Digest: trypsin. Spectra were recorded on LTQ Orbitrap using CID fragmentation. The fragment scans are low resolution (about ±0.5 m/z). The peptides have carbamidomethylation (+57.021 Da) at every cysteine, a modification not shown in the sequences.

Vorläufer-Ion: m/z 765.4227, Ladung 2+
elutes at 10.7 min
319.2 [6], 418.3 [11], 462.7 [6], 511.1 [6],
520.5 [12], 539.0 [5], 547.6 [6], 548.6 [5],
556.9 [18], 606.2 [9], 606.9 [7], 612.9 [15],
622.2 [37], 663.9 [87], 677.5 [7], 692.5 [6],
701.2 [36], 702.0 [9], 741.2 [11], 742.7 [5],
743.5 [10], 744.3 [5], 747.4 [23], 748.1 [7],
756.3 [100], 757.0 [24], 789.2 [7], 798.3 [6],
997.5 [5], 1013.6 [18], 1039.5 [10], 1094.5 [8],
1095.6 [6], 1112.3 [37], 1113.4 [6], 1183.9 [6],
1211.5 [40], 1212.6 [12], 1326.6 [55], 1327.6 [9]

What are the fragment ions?
y3 +DGK 319.2, y4 +V 418.3, y8 789.2, y12 2+ 622.2, b7 741.2, b8 +G 798.3, b10 +SK 1013.6, b11 +V 1112.3, b11 2+ 556.9, b12 +V 1211.5, b12 2+ 606.2, b13 +D 1326.6, b13 2+ 663.9, y12-H2O 2+ 612.9, b11-H2O 1094.5, precursor-H2O 2+ 756.3, b11 iso1 1113.4, b12 iso1 1212.6, b13 iso1 1327.6

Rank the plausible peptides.
TGEPTRVGSKVVDGK, almost certain, 99%

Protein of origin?
Large ribosomal subunit protein uL24 (rplX, A0A2T5IP82), residues 75 to 89.